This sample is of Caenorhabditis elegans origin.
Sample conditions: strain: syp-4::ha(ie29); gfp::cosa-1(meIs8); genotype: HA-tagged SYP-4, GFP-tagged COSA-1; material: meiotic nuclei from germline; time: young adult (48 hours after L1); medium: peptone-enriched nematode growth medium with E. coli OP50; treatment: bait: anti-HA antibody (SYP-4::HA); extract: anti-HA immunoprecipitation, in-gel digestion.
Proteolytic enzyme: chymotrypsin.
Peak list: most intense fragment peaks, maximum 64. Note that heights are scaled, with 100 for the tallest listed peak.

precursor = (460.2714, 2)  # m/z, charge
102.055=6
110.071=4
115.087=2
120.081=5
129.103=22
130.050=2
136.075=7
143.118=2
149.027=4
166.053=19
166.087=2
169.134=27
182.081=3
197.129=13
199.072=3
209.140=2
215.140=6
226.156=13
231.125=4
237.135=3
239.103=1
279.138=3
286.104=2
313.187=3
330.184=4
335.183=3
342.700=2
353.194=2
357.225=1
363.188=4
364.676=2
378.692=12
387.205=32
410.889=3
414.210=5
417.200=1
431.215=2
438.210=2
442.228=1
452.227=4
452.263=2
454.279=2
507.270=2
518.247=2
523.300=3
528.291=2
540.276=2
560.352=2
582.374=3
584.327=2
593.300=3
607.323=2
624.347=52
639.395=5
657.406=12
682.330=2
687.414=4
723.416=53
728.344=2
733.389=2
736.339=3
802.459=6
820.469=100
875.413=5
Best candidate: VPVTRKGY
Estimated confidence: 0.98
Modifications: none
Calculated monoisotopic mass: 918.5287 Da
Precursor error: -0.5 ppm
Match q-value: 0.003
Protein match: Aspartic protease 4 (asp-4, Q21966)
Position in protein: 266-273
Species: Caenorhabditis elegans
Order taken from the database: R5-K6
Peaks accounted for:
136.08,Y immonium
169.13,a2
182.08,y1
197.13,b2
239.10,y2
357.23,internal VTR
454.28,internal PVTR
523.30,y4
582.37,internal PVTRK
607.32,y5-NH3
624.35,y5
639.40,internal PVTRKG
723.42,y6
802.46,y7-H2O
820.47,y7